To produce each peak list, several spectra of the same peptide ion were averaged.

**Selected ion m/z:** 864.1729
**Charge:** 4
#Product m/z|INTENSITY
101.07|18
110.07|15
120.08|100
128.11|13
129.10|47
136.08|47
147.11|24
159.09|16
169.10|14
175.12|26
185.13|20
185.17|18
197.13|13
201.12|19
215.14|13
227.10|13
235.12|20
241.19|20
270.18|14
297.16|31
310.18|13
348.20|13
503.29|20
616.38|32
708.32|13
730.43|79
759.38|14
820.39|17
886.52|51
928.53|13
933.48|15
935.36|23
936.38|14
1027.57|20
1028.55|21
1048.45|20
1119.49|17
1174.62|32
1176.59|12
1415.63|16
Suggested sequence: EMTAAILSQC[Carbamidomethyl]GNTLYTAGN[Deamidated]LNN[Deamidated]DIGVPMTLLR
Match probability: 10%
Other possibilities: EMTAAILSQC[Carbamidomethyl]GN[Deamidated]TLYTAGN[Deamidated]LNNDIGVPMTLLR, 10%; EMTAAILSQC[Carbamidomethyl]GN[Deamidated]TLYTAGNLNN[Deamidated]DIGVPMTLLR, 10%; EMTAAILSQC[Carbamidomethyl]GNTLYTAGN[Deamidated]LN[Deamidated]NDIGVPMTLLR, 10%
Identified fragments under the best match: Q immonium at 101.07 | Y immonium at 136.08 | y1 at 175.12 | internal-IGV at 270.18 | y6 at 730.43 | y8 at 886.52

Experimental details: The origin of the sample is Escherichia coli. Fragment ions were generated by HCD.